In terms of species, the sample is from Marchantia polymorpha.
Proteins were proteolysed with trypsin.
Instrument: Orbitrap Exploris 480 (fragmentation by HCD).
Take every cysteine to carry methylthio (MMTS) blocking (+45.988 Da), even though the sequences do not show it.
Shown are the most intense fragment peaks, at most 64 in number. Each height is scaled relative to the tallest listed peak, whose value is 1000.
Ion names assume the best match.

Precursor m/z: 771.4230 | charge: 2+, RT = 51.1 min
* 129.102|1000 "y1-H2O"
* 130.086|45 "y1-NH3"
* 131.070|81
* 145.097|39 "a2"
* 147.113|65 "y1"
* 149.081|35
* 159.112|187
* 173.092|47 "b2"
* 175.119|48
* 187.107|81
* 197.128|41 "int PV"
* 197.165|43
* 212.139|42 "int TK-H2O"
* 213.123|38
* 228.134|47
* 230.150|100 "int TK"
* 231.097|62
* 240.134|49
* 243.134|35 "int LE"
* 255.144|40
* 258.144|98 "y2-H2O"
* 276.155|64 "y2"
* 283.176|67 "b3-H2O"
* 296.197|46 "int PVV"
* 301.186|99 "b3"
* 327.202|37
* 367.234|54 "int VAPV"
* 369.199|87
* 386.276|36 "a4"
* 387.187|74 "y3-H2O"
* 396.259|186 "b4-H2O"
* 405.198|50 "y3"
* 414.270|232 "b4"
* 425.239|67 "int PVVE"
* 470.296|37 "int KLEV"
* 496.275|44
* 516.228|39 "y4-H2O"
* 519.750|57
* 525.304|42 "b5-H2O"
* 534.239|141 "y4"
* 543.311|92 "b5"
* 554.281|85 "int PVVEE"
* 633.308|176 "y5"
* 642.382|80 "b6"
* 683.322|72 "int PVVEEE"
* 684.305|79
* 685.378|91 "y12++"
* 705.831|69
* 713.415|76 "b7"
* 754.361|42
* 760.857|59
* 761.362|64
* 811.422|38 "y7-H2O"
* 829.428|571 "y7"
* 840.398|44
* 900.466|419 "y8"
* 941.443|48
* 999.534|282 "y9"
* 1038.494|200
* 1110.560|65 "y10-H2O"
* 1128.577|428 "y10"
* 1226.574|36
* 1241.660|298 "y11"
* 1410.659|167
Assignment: ATKLEVAPVVEEEK
Estimated confidence: very high
Alternative assignments: none close
Modifications: none; Chemical formula: C68H116N16O24; Monoisotopic mass: 1540.8348 Da; Mass error: -2.2 ppm; Share of listed intensity explained: 76%; Backbone bonds with an ion: 11 of 13; Protein: Biotin carboxyl carrier protein of acetyl-CoA carboxylase (AXG93_3932s1090, A0A176VKB0); Location: 69-82; Protein's organism: Marchantia polymorpha; Observed mass: 1540.831 Da; Stretches of unproven order: A1-T2, P8-V9